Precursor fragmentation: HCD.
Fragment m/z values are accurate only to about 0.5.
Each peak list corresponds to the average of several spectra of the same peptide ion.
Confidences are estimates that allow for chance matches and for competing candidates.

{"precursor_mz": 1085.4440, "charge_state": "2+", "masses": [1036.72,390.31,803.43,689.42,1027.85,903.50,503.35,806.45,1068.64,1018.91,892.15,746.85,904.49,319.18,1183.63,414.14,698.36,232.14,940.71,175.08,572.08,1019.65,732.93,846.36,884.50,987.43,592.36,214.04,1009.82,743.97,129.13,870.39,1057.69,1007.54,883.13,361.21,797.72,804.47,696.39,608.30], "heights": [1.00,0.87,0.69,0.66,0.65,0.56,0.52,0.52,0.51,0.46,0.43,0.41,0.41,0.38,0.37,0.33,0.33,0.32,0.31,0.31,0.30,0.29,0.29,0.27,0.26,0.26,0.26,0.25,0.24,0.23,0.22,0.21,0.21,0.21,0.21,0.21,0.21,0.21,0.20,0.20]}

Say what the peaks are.
175.08 y1 or a2; 232.14 y2; 319.18 y3; 390.31 y4; 503.35 y5; 592.36 y10^2; 608.30 b6; 689.42 y6; 698.36 y12^2; 803.43 y7; 804.47 y7 13C; 806.45 y14-98^2; 846.36 y14-18^2; 892.15 y16-98^2; 940.71 y8 or y16^2; 987.43 b9; 1036.72 prec-98^2; 1068.64 y9; 1183.63 y10

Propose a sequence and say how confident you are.
MASGNFS[Phospho]PDDQHNWIASGR (prob. 99%)

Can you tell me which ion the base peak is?
m/z 1036.72 is prec-98^2: the whole peptide after loss of phosphoric acid.

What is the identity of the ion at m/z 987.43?
m/z 987.43 is b9: the first 9 residues (MASGNFSPD), charge 1+.

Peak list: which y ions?
y2, y3, y4, y5, y6, y7, y9, y10 and y12.